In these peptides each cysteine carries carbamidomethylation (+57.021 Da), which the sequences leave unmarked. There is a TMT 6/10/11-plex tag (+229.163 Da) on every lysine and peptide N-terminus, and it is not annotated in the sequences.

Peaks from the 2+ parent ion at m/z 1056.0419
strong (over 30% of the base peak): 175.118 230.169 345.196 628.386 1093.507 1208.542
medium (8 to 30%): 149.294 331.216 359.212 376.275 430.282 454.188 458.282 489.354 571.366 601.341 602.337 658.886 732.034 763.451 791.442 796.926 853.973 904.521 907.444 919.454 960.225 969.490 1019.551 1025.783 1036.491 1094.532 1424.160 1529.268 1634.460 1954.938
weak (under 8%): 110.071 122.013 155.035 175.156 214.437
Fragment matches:
* 230.169 = whole tag
* 1093.507 = y11
* 345.196 = b1
* 628.386 = b4
* 175.118 = y1
* 458.282 = b2
* 571.366 = b3
* 763.451 = a5
* 791.442 = b5
* 430.282 = a2
* 904.521 = b6
* 907.444 = y9
* 1036.491 = y10
Peptide: DLLGYLNGEASTSASIDR - 99%
Mods: only the fixed ones; Precursor error: -2.5 ppm; Protein: Parafibromin (CDC73, Q6P1J9); Position in protein: 93-110; Observed mass: 2110.069 Da; Order not fixed by the main ion series: A10-D17

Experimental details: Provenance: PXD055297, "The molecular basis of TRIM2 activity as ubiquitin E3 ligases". Organisms in this study: Homo sapiens and Mus musculus. Sample details: method: TMT isobaric labelling, high pH reversed-phase fractionation, nanoLC-MS/MS DDA; fraction: fraction 10. Proteins were digested with trypsin. Method used for fragmentation: HCD.